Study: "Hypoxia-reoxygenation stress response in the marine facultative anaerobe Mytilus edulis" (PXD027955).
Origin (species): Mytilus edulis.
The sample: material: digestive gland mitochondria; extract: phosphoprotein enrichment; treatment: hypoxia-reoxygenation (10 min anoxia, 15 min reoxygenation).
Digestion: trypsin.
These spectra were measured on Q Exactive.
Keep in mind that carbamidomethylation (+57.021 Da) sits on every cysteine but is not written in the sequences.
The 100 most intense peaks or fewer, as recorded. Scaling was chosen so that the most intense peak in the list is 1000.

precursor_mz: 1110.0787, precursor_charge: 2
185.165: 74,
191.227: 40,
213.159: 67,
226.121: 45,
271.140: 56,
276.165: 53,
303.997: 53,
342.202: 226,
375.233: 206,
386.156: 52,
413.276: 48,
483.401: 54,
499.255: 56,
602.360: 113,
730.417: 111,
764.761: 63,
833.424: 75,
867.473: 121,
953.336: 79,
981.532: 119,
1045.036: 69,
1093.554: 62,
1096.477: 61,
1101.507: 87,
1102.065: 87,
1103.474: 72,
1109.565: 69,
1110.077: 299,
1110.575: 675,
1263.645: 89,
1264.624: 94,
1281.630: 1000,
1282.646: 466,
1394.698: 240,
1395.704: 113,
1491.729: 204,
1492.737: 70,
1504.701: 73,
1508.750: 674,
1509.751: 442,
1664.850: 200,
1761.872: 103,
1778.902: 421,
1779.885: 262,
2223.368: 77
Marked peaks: y2 +TR 276.165, y3 +V 375.233, y5 +QV 602.360, y6 +Q 730.417, y7 +H 867.473, y8 +N 981.532, y11 +GNE 1281.630, y12 +I 1394.698, y13 +N 1508.750, y15 +GV 1664.850, y16 +N 1778.902, b2 +IV 213.159, b3 +E 342.202, y9-NH3 1093.554, y11-NH3 1264.624, y13-NH3 1491.729, y16-NH3 1761.872, y19-NH3²⁺ 1045.036, a2 185.165, p²⁺ 1110.077, VNG internal 271.140, p²⁺ iso1 1110.575, y12 iso1 1395.704, y13-NH3 iso1 1492.737, y13 iso1 1509.751
Best hit: IVEVNGVNIGNENHQQVVTR
Confidence: 99%
Could also be: none in contention
Modified residues: none | Elemental formula: C93H155N31O32 | Calculated mass: 2218.1454 Da | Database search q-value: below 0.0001 | Measured neutral mass: 2218.143 Da | Order not fixed by the main ion series: I1-V2, G6-V7, G10-E12, Q16-V17, T19-R20